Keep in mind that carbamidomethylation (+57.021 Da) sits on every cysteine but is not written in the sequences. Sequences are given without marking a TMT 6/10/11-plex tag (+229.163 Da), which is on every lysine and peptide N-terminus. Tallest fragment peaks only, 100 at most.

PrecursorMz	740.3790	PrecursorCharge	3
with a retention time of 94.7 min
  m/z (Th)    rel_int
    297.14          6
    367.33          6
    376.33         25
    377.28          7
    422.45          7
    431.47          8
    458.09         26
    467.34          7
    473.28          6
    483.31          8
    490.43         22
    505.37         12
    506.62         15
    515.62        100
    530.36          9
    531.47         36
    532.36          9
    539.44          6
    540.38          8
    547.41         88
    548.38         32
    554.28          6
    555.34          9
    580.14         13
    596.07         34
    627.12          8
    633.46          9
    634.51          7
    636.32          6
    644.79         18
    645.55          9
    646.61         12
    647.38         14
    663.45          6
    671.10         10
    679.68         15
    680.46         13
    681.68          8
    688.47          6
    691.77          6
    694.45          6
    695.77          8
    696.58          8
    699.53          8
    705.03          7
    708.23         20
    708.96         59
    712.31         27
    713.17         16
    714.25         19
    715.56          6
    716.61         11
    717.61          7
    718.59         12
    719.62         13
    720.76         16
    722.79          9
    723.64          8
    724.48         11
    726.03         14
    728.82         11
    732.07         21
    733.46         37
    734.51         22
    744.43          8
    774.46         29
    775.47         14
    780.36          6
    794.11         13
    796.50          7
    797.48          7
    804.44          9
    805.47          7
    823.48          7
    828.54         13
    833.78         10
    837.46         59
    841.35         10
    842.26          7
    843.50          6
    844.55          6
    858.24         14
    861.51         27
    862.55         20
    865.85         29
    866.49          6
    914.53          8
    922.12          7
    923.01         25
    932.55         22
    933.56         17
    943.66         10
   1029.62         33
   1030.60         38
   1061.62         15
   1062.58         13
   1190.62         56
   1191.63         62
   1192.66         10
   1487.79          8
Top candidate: no confident match

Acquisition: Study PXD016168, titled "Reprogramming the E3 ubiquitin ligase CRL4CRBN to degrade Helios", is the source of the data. The sample was taken from Homo sapiens. Recorded for this sample: run type: fraction series; strain: Jurkat; material: cells; health: T-cell acute lymphoblastic leukemia cell line; time: 4 hours; tmt channels: vehicle (DMSO) x3, ALV1 1 µM, ALV2 1 µM; fraction: 16. Proteins were proteolysed with trypsin. The measurements used Orbitrap Fusion Lumos as the mass spectrometer and CID for fragmentation. Fragment tolerance: 0.5 m/z.